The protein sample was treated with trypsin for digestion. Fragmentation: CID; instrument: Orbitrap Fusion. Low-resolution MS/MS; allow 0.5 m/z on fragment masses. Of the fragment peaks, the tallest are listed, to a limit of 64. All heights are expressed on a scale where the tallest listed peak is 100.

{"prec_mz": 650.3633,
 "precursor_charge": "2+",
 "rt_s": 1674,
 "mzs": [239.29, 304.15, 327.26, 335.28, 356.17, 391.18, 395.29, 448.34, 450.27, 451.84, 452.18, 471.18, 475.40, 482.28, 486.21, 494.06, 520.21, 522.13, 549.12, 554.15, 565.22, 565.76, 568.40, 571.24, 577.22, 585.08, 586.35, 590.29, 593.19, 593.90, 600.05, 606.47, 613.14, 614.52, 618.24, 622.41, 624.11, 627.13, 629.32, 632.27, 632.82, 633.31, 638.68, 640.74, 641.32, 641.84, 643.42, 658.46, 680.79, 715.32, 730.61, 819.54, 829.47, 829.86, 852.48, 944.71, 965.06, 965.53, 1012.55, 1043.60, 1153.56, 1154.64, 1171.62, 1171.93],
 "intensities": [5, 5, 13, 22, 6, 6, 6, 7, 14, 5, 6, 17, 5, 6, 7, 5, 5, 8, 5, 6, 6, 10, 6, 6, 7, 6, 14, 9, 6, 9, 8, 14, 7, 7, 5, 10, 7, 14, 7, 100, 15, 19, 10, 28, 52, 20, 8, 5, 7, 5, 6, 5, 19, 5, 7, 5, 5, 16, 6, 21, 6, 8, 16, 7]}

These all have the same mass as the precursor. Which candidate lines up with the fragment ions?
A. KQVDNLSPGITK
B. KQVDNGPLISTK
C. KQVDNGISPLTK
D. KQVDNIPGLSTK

Answer: B
b and y ions matched: 12 for A, 18 for B, 14 for C and 16 for D.

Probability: 0.99
Peaks accounted for:
ion	m/z
precursor-18^2	641.32
y3	335.28
y10	1043.60
y8	829.47
b4	471.18
b9	965.53
y11	1171.62
y11^2	586.35
y11-17	1154.64
y4	448.34
b8	852.48
b3	356.17
y6	658.46
b2-18	239.29